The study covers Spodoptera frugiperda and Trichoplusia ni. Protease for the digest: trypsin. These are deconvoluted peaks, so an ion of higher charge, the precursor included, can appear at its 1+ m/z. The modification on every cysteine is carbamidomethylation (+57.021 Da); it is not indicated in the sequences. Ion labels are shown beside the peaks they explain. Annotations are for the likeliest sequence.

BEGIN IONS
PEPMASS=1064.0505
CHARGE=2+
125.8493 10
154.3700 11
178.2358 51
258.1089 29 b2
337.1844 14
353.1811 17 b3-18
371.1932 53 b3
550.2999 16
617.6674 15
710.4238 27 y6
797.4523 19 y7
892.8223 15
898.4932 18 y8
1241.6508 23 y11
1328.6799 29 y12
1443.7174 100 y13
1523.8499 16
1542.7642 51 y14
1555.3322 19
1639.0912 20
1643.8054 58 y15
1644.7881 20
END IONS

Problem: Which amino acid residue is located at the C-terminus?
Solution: That is valine (V).

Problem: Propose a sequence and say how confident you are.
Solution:
1. QEIITVDSSQQTSPREPIV - very high, 99%

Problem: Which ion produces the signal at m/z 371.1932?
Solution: The ion b3 accounts for m/z 371.1932: the first 3 residues (QEI), charge 1+.

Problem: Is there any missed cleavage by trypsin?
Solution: 1, on the C-terminal side of R15.

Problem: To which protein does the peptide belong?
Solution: Nesprin-1-like isoform X1 (LOC113497210, A0A7E5VVT2, Trichoplusia ni), residues 13844 to 13862.